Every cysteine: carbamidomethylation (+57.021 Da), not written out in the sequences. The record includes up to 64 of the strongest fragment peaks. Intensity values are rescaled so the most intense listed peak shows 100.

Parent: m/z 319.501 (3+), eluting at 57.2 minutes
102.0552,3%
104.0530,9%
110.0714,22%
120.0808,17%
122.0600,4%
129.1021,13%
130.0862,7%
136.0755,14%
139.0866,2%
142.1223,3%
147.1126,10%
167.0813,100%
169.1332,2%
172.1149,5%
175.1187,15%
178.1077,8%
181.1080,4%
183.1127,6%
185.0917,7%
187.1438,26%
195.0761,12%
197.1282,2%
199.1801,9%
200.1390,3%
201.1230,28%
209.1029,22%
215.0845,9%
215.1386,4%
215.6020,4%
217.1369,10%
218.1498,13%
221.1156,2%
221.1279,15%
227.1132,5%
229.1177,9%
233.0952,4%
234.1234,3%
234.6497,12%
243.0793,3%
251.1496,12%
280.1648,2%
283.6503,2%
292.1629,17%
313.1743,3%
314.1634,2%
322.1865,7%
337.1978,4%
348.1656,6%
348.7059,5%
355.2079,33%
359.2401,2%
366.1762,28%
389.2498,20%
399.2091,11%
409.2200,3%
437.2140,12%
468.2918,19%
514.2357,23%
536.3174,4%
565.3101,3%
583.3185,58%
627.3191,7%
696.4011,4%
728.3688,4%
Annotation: y1 +K at 147.1126, y2 +A at 218.1498, y3 +H at 355.2079, y3++ at 178.1077, y4 +L at 468.2918, y4++ at 234.6497, y5 +D at 583.3185, y5++ at 292.1629, y6 +I at 696.4011, y6++ at 348.7059, y1-H2O at 129.1021, y1-NH3 at 130.0862, y2-H2O at 200.1390, y2-NH3 at 201.1230, y3-H2O at 337.1978, y5-H2O at 565.3101, y5-NH3++ at 283.6503, b2-H2O at 243.0793, a1 at 102.0552, a2 at 233.0952, int. LHA at 322.1865, int. DLH at 366.1762, int. DLHA at 437.2140, imm. M at 104.0530, imm. H at 110.0714
Leading candidate: EMIDLHAK (very strong)
Modifications: none
Chemical formula: C41H69N11O13S
Theoretical neutral mass: 955.4797 Da
Matched intensity: 44%

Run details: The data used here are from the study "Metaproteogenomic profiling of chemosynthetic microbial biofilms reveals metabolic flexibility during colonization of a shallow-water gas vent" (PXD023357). The sample: organism: microbial mat metagenome (Epsilon- and Gammaproteobacteria); material: filamentous microbial biofilm; setting: shallow-water marine gas vent, about 3 m depth; extract: total protein, Laemmli buffer and urea, in-gel trypsin digest; method: label-free nanoLC-MS/MS, C18, Q Exactive HF, data-dependent acquisition. The protease used was trypsin.